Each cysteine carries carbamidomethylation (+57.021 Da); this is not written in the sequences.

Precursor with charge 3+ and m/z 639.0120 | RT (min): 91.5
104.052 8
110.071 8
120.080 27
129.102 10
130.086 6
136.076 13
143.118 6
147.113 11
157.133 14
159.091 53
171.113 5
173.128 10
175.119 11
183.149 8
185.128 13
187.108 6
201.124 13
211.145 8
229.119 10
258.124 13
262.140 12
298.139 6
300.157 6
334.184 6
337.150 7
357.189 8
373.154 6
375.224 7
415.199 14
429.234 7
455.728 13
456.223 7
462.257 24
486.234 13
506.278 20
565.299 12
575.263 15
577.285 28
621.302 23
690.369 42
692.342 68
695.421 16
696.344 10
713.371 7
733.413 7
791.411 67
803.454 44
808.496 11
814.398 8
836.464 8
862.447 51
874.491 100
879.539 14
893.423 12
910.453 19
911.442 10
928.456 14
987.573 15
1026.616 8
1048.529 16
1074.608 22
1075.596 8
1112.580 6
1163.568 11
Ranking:
- QDKPIMQSIALLDSLDK | 99%
Mods: none
Molecular formula: C83H143N21O28S
Calculated monoisotopic mass: 1914.0132 Da
Precursor error: +0.5 ppm
Explained intensity: 46%
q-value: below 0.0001
Stretches of unproven order: Q1-M6
Assignments: 104.052 is imm. M; 129.102 is y1-H2O; 130.086 is y1-NH3; 147.113 is y1; 157.133 is internal-IA-CO; 173.128 is internal-SI-CO; 183.149 is internal-PI-CO; 185.128 is internal-IA; 201.124 is internal-SI; 211.145 is internal-PI; 262.140 is y2; 357.189 is b6++; 375.224 is y3; 429.234 is y8-NH3++; 455.728 is b8-H2O++; 456.223 is b8-NH3++; 462.257 is y4; 565.299 is b5-NH3; 577.285 is y5; 690.369 is y6; 696.344 is b6-NH3; 713.371 is b6; 803.454 is y7; 874.491 is y8; 910.453 is b8-H2O; 928.456 is b8; 987.573 is y9; 1074.608 is y10; 1112.580 is b10
Apparently also in the isolation window: LDWAVADMLSR [z=2] - 175.119 is y1; 229.119 is b2; 415.199 is b3; 486.234 is b4; 506.278 is y4; 621.302 is y5; 692.342 is y6; 791.411 is y7; 862.447 is y8; 1048.529 is y9

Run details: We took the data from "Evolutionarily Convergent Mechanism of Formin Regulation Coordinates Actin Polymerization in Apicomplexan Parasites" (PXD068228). The analysed material came from Toxoplasma gondii ME49. Sample conditions: strain: ME49; extract: in-gel tryptic digest. Digestion: trypsin. Instrument for these spectra: Orbitrap Eclipse.